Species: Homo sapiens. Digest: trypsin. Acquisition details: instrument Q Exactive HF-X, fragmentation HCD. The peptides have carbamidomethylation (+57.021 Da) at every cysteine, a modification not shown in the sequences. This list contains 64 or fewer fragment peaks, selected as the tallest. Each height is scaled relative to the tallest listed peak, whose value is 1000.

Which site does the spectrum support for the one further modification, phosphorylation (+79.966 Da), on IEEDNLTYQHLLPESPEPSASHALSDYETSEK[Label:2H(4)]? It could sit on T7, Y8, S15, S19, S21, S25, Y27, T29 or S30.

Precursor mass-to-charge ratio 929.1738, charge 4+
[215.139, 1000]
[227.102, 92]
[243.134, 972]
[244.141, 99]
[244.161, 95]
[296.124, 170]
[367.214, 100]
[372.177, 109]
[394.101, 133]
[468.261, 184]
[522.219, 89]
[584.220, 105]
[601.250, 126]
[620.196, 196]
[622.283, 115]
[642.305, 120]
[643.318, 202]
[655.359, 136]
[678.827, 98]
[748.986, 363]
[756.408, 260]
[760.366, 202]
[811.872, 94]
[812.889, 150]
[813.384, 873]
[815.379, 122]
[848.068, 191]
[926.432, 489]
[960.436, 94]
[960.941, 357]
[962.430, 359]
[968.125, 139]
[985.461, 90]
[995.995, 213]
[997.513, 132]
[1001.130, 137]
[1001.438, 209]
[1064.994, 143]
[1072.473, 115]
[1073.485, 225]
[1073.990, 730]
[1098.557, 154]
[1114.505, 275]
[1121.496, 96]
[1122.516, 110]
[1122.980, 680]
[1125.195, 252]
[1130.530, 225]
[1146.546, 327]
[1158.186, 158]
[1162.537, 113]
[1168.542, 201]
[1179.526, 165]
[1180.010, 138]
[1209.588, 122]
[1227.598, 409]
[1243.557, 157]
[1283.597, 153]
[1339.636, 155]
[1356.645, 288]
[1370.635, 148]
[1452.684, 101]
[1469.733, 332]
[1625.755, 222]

Compatible with y15++ at 813.384, y17++ at 926.432 and y15 at 1625.755: S15. Not compatible: S19. Fits S15, not S21: y15++ at 813.384, y17++ at 926.432 and y15 at 1625.755. Localization to S15 is in line with y20+++ at 748.986, y20++ at 1122.980 and b12 at 1469.733; localization to Y8 is not. The position is S15, as in IEEDNLTYQHLLPES[Phospho]PEPSASHALSDYETSEK[Label:2H(4)].

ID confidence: secure, 99%
Fragment annotation: y3 367.214 | y4 468.261 | y6 760.366 | y8 962.430 | y10 1146.546 | y11 1283.597 | y11++ 642.305 | y12 1370.635 | y15 1625.755 | y15++ 813.384 | y17++ 926.432 | y20++ 1122.980 | y20+++ 748.986 | y21++ 1179.526 | b2 243.134 | b3 372.177 | b5 601.250 | b7 815.379 | b10 1243.557 | b10++ 622.283 | b11 1356.645 | b11++ 678.827 | b12 1469.733 | y18-H3PO4++ 960.941 | y20-H3PO4++ 1073.990 | y21-H3PO4++ 1130.530 | b5-NH3 584.220 | b8-H2O 960.436 | b12-NH3 1452.684 | a2 215.139 | internal-PE 227.102 | internal-PES[Phospho] 394.101 | internal-PES[Phospho]PE 620.196